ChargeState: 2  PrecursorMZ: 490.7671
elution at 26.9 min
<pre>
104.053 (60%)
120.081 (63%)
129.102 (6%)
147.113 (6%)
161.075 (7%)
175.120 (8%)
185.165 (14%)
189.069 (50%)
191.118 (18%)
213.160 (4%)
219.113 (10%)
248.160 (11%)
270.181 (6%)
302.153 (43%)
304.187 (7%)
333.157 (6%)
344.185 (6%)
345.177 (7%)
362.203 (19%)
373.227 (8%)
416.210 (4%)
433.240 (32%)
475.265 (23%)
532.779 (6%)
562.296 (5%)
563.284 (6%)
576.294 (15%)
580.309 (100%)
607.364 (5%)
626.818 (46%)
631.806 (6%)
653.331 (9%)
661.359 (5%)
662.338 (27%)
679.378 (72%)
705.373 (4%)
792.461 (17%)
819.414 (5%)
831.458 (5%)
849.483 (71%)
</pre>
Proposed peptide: MGLVFANTK (prob. 99%)
Modified residues: none | Formula: C44H73N11O12S | Precursor error: +3.6 ppm | From protein: RNA helicase (Amuc_0452, B2UNH8) | Protein positions: 246-254 | Measured neutral mass: 979.520 Da | Stretches of unproven order: none
Fragment assignments: 104.053: immonium M, 120.081: immonium F, 129.102: y1-H2O+, 147.113: y1+, 161.075: a2+, 185.165: int. LV-CO, 189.069: b2+, 191.118: int. FA-CO, 213.160: int. LV, 219.113: int. FA, 248.160: y2+, 270.181: int. GLV, 302.153: b3+, 333.157: int. FAN, 345.177: y3-NH3+, 362.203: y3+, 416.210: y4-NH3+, 433.240: y4+, 562.296: y5-H2O+, 563.284: y5-NH3+, 580.309: y5+, 679.378: y6+, 792.461: y7+, 849.483: y8+

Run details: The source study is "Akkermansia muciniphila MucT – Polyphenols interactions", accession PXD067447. Sample origin: Akkermansia muciniphila ATCC BAA-835. Conditions of this sample: strain: MucT (ATCC BAA-835); material: cells; medium: basal medium; treatment: vehicle control; time: 21 h. Protein digestion was performed with trypsin. How were the spectra acquired? On Orbitrap Exploris 480, using HCD.